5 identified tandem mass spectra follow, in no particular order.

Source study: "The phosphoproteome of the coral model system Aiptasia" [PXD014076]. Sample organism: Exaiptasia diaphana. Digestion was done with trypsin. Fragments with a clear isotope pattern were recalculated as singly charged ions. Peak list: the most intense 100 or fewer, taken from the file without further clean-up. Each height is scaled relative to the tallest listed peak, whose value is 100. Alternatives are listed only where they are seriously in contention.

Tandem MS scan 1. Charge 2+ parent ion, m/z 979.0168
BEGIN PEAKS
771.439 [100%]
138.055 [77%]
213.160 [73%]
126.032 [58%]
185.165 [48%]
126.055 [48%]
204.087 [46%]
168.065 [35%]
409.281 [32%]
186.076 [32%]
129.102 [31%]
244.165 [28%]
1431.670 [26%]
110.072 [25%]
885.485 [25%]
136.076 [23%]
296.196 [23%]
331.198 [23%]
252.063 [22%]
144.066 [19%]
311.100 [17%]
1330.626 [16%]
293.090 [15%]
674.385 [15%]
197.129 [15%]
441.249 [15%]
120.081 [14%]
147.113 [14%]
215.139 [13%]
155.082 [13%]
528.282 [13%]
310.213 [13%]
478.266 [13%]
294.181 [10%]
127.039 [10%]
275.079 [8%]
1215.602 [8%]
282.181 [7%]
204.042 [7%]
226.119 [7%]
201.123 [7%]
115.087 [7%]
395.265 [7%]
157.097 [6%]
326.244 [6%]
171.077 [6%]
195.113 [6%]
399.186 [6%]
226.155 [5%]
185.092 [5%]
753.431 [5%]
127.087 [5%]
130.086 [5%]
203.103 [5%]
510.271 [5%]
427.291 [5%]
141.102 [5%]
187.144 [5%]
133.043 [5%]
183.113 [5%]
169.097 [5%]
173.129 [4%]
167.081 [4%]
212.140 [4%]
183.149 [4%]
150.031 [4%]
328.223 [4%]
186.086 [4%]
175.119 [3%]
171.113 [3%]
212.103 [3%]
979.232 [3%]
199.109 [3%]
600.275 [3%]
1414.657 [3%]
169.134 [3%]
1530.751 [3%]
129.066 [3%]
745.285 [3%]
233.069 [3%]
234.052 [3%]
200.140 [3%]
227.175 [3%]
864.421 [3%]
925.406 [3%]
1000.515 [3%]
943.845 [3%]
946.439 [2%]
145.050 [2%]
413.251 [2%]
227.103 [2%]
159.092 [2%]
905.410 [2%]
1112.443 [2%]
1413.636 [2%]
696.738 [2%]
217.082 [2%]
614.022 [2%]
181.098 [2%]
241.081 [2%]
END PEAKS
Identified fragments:
y1 147.113
y2 244.165
y3 331.198
y4 478.266
y6 674.385
y7 771.439
y8 885.485
y9 1000.515
y11 1215.602
y12 1330.626
y13 1431.670
y14 1530.751
b2 213.160
b3 326.244
b4 427.291
y1-H2O 129.102
y1-NH3 130.086
y2-H2O 226.155
y7-H2O 753.431
y13-NH3 1414.657
y16-NH3²⁺ 864.421
b4-H2O 409.281
a2 185.165
int PPV 294.181
int IIT-H2O 310.213
int IIT 328.223
int PPVF 441.249
int PPVFS 528.282
Imm-F 120.081
Plausible peptides:
1. VIITVTDTNDNPPVFSPK - confident

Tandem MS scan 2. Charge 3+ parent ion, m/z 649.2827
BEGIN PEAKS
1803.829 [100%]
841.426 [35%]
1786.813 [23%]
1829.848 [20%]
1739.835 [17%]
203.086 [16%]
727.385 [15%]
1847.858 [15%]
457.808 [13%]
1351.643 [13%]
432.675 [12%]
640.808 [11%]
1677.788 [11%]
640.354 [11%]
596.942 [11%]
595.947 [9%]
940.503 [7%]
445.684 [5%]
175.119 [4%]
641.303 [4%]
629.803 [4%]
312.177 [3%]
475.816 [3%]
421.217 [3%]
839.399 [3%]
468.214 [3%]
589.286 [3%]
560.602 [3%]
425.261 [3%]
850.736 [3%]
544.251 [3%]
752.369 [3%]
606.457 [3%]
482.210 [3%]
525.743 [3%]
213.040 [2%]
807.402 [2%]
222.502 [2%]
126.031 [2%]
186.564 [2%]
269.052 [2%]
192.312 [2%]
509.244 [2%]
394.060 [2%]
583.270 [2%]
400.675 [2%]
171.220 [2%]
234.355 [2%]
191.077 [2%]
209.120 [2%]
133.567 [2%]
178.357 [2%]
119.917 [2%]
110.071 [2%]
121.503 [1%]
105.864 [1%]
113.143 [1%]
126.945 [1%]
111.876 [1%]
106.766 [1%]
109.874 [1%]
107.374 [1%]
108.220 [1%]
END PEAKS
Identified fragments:
y1 175.119
y2 312.177
y3 425.261
y5 640.354
y6 727.385
y7 841.426
y7²⁺ 421.217
y8 940.503
y11²⁺ 629.803
y15 1677.788
y15²⁺ 839.399
b2 269.052
y15-CH4SO²⁺ 807.402
Imm-H 110.071
Plausible peptides:
1. TS(+79.97)PGHQGNM(+15.99)VNSSQLHR - fairly confident
2. T(+79.97)SPGHQGNM(+15.99)VNSSQLHR - doubtful

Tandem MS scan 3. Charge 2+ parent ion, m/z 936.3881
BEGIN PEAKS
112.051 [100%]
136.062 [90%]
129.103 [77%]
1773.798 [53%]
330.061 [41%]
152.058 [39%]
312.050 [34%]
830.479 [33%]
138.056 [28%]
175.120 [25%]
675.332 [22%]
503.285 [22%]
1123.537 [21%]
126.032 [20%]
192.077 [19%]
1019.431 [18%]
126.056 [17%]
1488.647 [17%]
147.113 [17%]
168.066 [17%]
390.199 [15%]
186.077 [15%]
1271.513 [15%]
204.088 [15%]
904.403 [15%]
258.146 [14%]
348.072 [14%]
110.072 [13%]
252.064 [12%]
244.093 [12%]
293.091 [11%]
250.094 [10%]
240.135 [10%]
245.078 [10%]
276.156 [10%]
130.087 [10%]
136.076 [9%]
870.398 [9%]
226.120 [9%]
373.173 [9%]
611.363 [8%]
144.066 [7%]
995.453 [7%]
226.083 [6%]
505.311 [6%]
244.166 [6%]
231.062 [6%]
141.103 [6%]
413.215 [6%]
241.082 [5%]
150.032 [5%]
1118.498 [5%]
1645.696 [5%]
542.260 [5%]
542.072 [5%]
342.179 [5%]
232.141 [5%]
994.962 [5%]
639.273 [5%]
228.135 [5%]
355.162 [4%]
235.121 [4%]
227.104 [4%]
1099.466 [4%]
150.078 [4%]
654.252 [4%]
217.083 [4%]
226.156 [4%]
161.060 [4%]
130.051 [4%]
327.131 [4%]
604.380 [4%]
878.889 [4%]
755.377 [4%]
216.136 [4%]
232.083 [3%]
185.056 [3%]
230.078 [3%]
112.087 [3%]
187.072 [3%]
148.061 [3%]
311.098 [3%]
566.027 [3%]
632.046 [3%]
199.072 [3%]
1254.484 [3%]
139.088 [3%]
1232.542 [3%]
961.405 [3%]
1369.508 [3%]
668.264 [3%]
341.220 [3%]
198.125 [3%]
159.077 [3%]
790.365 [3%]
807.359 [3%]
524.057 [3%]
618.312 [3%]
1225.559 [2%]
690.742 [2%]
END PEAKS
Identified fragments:
y1 147.113
y2 276.156
y3 390.199
y4 503.285
y5 618.312
y6 675.332
y7 790.365
y8 904.403
y9 1019.431
y10 1118.498
y11 1232.542
b2 216.136
b13 1369.508
y1-H2O 129.103
y1-NH3 130.087
y2-H2O 258.146
y3-NH3 373.173
y16-H3PO4 1645.696
b2-H2O 198.125
b4-H3PO4 342.179
b5-H3PO4 413.215
b6-H3PO4 542.260
b8-H3PO4 755.377
b9-H3PO4 870.398
b11-H3PO4 1099.466
b13-H3PO4 1271.513
Plausible peptides:
1. KSGS(+79.97)AENVDNDGDLNEK - fairly confident
2. KS(+79.97)GSAENVDNDGDLNEK - doubtful

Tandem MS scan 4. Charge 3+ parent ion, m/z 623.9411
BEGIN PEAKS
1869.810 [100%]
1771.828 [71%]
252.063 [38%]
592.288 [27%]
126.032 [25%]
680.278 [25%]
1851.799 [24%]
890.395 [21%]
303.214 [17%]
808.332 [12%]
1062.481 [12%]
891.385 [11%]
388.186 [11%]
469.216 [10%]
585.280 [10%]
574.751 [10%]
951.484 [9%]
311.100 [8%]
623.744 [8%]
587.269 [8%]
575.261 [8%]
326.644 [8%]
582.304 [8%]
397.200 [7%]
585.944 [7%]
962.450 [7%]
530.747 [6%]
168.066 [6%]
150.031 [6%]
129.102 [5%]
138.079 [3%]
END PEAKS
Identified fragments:
y2 303.214
y6²⁺ 388.186
y7 890.395
y9 1062.481
b5 680.278
b6 808.332
b4-H3PO4 469.216
b5-H3PO4 582.304
parent 1869.810
y7 M+1 891.385
Plausible peptides:
1. RNS(+79.97)EIQTADNENDKR - fairly confident

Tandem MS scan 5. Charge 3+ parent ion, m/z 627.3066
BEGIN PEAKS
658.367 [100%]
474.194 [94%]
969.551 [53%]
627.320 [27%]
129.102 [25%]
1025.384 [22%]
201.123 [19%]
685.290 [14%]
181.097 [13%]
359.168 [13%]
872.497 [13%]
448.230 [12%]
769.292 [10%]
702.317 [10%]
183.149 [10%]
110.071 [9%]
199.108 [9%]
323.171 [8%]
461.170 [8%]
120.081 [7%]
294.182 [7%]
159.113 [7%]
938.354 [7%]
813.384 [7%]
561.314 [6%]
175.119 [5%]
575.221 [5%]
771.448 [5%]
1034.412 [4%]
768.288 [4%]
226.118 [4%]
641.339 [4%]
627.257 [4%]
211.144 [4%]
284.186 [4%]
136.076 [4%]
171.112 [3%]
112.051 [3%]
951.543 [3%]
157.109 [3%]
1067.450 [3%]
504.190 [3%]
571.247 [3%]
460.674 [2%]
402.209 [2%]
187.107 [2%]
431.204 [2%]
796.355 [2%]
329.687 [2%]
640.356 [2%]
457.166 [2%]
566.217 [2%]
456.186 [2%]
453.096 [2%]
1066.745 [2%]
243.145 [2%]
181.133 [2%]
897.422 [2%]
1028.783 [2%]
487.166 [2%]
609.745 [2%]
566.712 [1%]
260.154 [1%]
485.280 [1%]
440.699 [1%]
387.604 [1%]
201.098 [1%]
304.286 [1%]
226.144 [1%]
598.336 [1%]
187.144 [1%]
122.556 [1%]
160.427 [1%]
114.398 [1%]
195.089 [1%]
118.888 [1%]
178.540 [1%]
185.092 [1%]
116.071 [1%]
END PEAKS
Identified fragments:
y1 175.119
b3 359.168
b4 474.194
b5 571.247
b6 685.290
b7 813.384
y1-H2O 157.109
y4-H3PO4 448.230
y5-H3PO4 561.314
y6-H3PO4 658.367
y6-H3PO4²⁺ 329.687
y7-H3PO4 771.448
y8-H3PO4 872.497
y9-H3PO4 969.551
y9-H3PO4²⁺ 485.280
b4-H2O 456.186
b4-NH3 457.166
b7-NH3 796.355
int PT-CO 171.112
int PT-H2O 181.097
int IP-CO 183.149
int PT 199.108
int IP 211.144
int NK 243.145
Imm-F 120.081
Plausible peptides:
1. RSDDPNKPTIPIFGS(+79.97)R - confident